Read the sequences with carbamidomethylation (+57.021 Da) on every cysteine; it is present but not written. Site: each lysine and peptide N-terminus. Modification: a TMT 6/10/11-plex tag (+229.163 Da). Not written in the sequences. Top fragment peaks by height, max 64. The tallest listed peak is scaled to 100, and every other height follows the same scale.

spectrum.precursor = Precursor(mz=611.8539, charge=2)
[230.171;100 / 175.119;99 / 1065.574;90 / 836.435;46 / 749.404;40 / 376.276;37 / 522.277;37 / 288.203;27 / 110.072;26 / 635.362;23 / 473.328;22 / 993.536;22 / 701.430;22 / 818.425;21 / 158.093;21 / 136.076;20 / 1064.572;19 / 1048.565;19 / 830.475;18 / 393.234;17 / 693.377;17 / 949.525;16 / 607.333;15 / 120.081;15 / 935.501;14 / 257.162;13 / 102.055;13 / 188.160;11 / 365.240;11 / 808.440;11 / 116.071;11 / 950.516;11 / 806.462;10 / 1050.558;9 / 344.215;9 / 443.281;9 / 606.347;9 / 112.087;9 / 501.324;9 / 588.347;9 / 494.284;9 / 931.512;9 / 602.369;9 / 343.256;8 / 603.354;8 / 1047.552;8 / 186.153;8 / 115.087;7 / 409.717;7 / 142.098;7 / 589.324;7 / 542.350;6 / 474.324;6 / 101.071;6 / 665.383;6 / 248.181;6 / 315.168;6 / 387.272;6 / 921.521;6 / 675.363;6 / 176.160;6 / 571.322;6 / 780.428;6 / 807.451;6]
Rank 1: YEINSLVR (0.99)
Modified residues: only the fixed ones; Molecular formula: C52[13C]4H92N13[15N]O16; Matched intensity: 52%; Protein match: Aggrecan core protein (ACAN, P16112); Species: Homo sapiens; Measured neutral mass: 1221.693 Da
Fragment annotation:
[230.171;100 = intact tag / 175.119;99 = y1 / 1065.574;90 = none / 836.435;46 = b5 / 749.404;40 = b4 / 376.276;37 = none / 522.277;37 = b2 / 288.203;27 = none / 110.072;26 = none / 635.362;23 = b3 / 473.328;22 = none / 993.536;22 = none / 701.430;22 = y6 / 818.425;21 = b5-H2O / 158.093;21 = y1-NH3 / 136.076;20 = imm. Y / 1064.572;19 = none / 1048.565;19 = none / 830.475;18 = y7 / 393.234;17 = b1 / 693.377;17 = none / 949.525;16 = b6 / 607.333;15 = none / 120.081;15 = none / 935.501;14 = none / 257.162;13 = y2-NH3 / 102.055;13 = imm. E / 188.160;11 = none / 365.240;11 = a1 / 808.440;11 = a5 / 116.071;11 = none / 950.516;11 = none / 806.462;10 = none / 1050.558;9 = none / 344.215;9 = none / 443.281;9 = none / 606.347;9 = none / 112.087;9 = imm. R-NH3 / 501.324;9 = none / 588.347;9 = y5 / 494.284;9 = a2 / 931.512;9 = b6-H2O / 602.369;9 = none / 343.256;8 = none / 603.354;8 = none / 1047.552;8 = none / 186.153;8 = none / 115.087;7 = none / 409.717;7 = none / 142.098;7 = none / 589.324;7 = none / 542.350;6 = none / 474.324;6 = none / 101.071;6 = none / 665.383;6 = none / 248.181;6 = none / 315.168;6 = internal-INS / 387.272;6 = y3 / 921.521;6 = a6 / 675.363;6 = none / 176.160;6 = none / 571.322;6 = y5-NH3 / 780.428;6 = none / 807.451;6 = none]

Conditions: The biological source of the sample is Homo sapiens. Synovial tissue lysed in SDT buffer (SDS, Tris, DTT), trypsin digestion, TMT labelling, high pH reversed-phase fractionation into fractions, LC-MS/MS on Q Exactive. The enzyme used for digestion was trypsin. Precursors were fragmented using HCD; instrument: Q Exactive.